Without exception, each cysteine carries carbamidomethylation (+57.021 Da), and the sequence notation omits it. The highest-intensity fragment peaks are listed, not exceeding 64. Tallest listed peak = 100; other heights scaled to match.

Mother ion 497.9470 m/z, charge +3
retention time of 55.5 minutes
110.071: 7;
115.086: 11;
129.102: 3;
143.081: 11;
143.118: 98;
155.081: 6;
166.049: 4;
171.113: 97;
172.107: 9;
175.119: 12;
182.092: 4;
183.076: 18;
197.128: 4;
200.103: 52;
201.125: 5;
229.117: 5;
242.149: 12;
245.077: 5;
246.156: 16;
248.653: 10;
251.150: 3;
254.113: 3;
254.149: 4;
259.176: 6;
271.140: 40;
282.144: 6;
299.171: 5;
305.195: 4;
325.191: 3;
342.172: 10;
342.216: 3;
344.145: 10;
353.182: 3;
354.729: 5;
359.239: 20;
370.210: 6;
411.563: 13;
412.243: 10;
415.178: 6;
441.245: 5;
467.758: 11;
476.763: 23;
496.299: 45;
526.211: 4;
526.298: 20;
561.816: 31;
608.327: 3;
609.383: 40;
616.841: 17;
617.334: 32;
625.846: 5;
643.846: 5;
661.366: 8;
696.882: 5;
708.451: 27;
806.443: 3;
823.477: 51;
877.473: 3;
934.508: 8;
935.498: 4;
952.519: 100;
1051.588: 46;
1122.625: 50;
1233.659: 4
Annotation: {"110.071": "imm H", "115.086": "internal-AA-28", "143.081": "internal-AA", "143.118": "a2", "171.113": "b2", "172.107": "internal-AQ-28", "175.119": "y1", "200.103": "internal-AQ", "229.117": "internal-VE", "242.149": "b3", "245.077": "internal-ED", "246.156": "y2", "248.653": "y4^2", "251.150": "internal-LH", "271.140": "internal-AAQ", "299.171": "internal-QAV", "305.195": "y5^2", "342.216": "y3-17", "344.145": "internal-VED", "353.182": "b4-17", "354.729": "y6^2", "359.239": "y3", "370.210": "b4", "412.243": "y7^2", "441.245": "b5", "467.758": "y8-18^2", "476.763": "y8^2", "496.299": "y4", "526.298": "y9^2", "561.816": "y10^2", "609.383": "y5", "616.841": "y11-18^2", "617.334": "y11-17^2", "625.846": "y11^2", "661.366": "y12^2", "696.882": "y13^2", "708.451": "y6", "806.443": "y7-17", "823.477": "y7", "934.508": "y8-18", "935.498": "y8-17", "952.519": "y8", "1051.588": "y9", "1122.625": "y10", "1233.659": "y11-17"}
Likeliest peptide: VAAQAVEDVLHIAR, probability 0.99
Elemental formula: C65H110N20O20
Precursor mass error: -0.9 ppm
Share of listed intensity explained: 90%
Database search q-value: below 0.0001
Organism: Mus musculus
Neutral mass: 1490.819 Da
Residues the ladder does not order: none

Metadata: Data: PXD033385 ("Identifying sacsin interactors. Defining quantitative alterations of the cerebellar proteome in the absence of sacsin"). The study's record names Homo sapiens and Mus musculus. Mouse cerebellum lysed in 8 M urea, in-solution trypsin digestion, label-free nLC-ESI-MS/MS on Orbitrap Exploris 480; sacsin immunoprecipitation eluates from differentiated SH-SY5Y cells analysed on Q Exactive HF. Proteins were proteolysed with trypsin. The experiment used HCD for fragmentation.